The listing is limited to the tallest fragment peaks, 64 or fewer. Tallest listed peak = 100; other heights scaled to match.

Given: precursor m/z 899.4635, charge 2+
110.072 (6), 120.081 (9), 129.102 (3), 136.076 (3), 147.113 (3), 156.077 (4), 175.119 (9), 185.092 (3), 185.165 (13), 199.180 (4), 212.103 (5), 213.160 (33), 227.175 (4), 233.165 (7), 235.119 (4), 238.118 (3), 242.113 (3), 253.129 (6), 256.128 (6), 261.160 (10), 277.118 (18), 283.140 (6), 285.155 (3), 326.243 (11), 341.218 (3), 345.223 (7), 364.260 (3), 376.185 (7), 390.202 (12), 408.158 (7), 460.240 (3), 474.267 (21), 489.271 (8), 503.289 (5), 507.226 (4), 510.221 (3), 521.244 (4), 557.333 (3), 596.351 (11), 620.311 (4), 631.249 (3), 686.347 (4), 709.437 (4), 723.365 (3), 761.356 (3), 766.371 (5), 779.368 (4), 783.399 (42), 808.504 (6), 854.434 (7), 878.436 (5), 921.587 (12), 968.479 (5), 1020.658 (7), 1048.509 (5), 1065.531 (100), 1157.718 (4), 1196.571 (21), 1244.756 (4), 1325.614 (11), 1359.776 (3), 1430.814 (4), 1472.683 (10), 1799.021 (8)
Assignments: y1 at 175.119; y3 at 345.223; y4 at 474.267; y6 at 686.347; y7 at 783.399; y8 at 854.434; y9 at 968.479; y10 at 1065.531; y11 at 1196.571; y12 at 1325.614; y13 at 1472.683; b2 at 213.160; b3 at 326.243; y7-NH3 at 766.371; y10-NH3 at 1048.509; a2 at 185.165; internal LI-CO at 199.180; internal PN at 212.103; internal LI at 227.175; internal IF-CO at 233.165; internal IF at 261.160; internal FE at 277.118; internal PNA at 283.140; internal IFE at 390.202; internal FEM at 408.158; internal LIFE at 503.289; internal PPDEA at 510.221; internal IFEM at 521.244; immonium F at 120.081
Suggested sequence: VLIFEMPNAPPDEAVR
Assignment confidence: almost certain
Mods: none | Elemental formula: C81H128N20O24S | Precursor error: -0.4 ppm | Explained intensity: 71% | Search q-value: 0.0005 | Source protein: Splicing factor 45 (LOC118279090, A0A9R0ERX5) | Position in protein: 341-356 | Neutral mass: 1796.912 Da

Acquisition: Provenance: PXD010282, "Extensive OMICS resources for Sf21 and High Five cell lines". The study's record names Spodoptera frugiperda and Trichoplusia ni. Experimental condition: strain: Sf21; material: cells; extract: tryptic peptides, high pH reversed-phase prefractionated; method: MaxQuant Andromeda peak list, HCD FTMS. Proteins were cut into peptides with trypsin. Fragment m/z values are singly charged equivalents where a charge could be assigned, and as recorded otherwise.